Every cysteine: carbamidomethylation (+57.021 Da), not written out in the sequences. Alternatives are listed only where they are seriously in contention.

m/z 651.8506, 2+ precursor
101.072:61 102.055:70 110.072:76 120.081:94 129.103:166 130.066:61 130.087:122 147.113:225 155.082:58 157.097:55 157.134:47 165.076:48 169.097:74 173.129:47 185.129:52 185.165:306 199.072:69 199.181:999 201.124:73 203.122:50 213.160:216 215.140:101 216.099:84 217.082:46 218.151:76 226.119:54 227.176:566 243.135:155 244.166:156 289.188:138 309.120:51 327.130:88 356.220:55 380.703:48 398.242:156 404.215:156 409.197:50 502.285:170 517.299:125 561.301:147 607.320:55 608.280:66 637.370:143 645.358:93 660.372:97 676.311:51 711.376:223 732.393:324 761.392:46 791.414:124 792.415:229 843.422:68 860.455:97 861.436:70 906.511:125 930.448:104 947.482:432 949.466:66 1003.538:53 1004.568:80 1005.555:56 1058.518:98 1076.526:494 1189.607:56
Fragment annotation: y(1)+ = 147.113 | y(2)+ = 218.151 | y(3)+ = 289.188 | y(4)+ = 404.215 | y(5)+ = 517.299 | y(6)+ = 645.358 | y(7)+ = 732.393 | y(8)+ = 860.455 | y(9)+ = 947.482 | y(10)+ = 1076.526 | y(11)+ = 1189.607 | b(2)+ = 227.176 | b(3)+ = 356.220 | y(1)-H2O+ = 129.103 | y(1)-NH3+ = 130.087 | y(2)-NH3+ = 201.124 | y(8)-NH3+ = 843.422 | y(9)-NH3+ = 930.448 | y(10)-H2O+ = 1058.518 | a(2)+ = 199.181 | int(ES-H2O) = 199.072 | int(LE-CO) = 215.140 | int(SQ) = 216.099 | int(ES) = 217.082 | int(LE) = 243.135 | Q immonium = 101.072 | E immonium = 102.055
Interpretation: LLESQSQLDAAK
Probability correct: 0.99
Lower-ranked matches: none found
Modified residues: none; Formula: C55H95N15O21; Protein: Ribosome-binding protein 1 (RRBP1, Q9P2E9); Position in protein: 1230-1241; Observed mass: 1301.687 Da; Order not fixed by the main ion series: none

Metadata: The sample was obtained from Homo sapiens. Sample details: material: colorectal tissue, microdissected cells (FFPE); clinical group: normal mucosa. Fragmented using HCD.